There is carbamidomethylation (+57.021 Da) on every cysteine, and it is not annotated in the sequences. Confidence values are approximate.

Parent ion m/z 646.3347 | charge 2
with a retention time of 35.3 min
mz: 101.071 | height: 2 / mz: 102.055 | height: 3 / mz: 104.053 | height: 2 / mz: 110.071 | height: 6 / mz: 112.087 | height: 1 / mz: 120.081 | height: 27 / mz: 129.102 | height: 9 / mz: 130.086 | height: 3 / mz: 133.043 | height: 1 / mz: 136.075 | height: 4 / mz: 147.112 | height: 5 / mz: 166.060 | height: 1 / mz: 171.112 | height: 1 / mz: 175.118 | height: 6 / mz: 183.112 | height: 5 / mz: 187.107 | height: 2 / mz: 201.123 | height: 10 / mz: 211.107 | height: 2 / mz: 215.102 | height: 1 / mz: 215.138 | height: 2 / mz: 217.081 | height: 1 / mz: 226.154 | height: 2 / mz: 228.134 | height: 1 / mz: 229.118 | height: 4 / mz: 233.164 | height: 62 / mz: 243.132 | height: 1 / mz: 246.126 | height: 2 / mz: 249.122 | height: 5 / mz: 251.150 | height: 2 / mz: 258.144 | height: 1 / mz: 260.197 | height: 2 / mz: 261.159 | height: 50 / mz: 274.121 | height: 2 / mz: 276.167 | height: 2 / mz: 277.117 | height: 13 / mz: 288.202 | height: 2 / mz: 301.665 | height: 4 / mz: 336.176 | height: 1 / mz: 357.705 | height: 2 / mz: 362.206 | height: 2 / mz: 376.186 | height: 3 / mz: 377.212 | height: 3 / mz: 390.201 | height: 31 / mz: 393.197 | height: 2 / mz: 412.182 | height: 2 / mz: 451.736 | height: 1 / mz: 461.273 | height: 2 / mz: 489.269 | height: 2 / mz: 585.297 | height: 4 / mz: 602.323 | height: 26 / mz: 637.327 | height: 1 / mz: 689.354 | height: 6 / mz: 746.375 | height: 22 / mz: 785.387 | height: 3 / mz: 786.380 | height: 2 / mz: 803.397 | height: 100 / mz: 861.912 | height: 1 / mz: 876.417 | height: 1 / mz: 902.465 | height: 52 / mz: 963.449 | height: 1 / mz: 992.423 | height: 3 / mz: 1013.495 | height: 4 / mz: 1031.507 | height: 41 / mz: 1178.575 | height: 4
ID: LFEVGGSPQTTR
Confidence: 99%
Formula: C56H90N16O19; Monoisotopic mass: 1290.6568 Da; Mass error: -1.5 ppm; Intensity explained: 87%; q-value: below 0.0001; Observed mass: 1290.655 Da
Fragment matches: 101.071 Q immonium; 102.055 E immonium; 112.087 R-NH3 immonium; 120.081 F immonium; 175.118 y1; 201.123 EV-CO internal; 211.107 EV-H2O internal; 229.118 EV internal; 233.164 a2; 249.122 FE-CO internal; 261.159 b2; 276.167 y2; 277.117 FE internal; 336.176 y6-H2O²⁺; 362.206 a3; 376.186 FEV internal; 377.212 y3; 390.201 b3; 393.197 y8-H2O²⁺; 451.736 y9²⁺; 461.273 a4; 489.269 b4; 585.297 b6-H2O; 602.323 y5; 637.327 parent-H2O²⁺; 689.354 y6; 746.375 y7; 785.387 y8-H2O; 803.397 y8; 902.465 y9; 1013.495 y10-H2O; 1031.507 y10; 1178.575 y11

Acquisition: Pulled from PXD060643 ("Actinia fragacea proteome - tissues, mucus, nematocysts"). The sample was sourced from Actinia fragacea. Conditions of this sample: material: nematocysts; extract: SDT buffer protein extract, trypsin digest. The enzyme used for digestion was trypsin. Data acquired on Q Exactive HF.